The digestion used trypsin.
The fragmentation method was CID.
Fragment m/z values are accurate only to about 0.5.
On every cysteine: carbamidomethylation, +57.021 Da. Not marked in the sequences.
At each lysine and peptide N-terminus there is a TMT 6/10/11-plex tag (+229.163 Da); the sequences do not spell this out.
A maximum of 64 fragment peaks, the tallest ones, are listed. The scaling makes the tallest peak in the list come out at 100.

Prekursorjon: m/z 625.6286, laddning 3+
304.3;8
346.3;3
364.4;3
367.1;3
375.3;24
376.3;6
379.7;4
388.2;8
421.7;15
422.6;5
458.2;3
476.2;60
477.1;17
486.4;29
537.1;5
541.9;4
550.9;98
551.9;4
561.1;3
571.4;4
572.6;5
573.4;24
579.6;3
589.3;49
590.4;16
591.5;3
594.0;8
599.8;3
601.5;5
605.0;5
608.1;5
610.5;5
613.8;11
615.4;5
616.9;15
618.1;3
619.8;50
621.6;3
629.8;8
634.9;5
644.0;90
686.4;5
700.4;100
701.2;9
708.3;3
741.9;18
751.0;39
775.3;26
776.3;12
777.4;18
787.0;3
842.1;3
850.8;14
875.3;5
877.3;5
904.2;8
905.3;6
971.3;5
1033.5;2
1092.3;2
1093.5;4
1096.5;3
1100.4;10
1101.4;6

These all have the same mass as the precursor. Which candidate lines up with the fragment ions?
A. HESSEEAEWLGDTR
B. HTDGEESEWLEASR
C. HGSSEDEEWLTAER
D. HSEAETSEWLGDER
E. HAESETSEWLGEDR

Candidate C, HGSSEDEEWLTAER. For the b and y ions, the match counts are 3 for A, 3 for B, 20 for C, 15 for D and 14 for E.

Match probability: 0.99
Peak assignments:
700.4  b10++
550.9  b8++
644.0  b9++
476.2  y4+
619.8  p-H2O+++
589.3  y5+
751.0  b11++
486.4  b7++
775.3  y6+
375.3  y3+
741.9  b11-H2O++
777.4  b12-H2O++
477.1  y4+ iso1
590.4  y5+ iso1
421.7  b6++
850.8  b13++
776.3  y6+ iso1
1100.4  b8+
304.3  y2+
376.3  y3+ iso1
1101.4  b8+ iso1
971.3  b7+
367.1  b1+
458.2  y4-H2O+
1033.5  y8+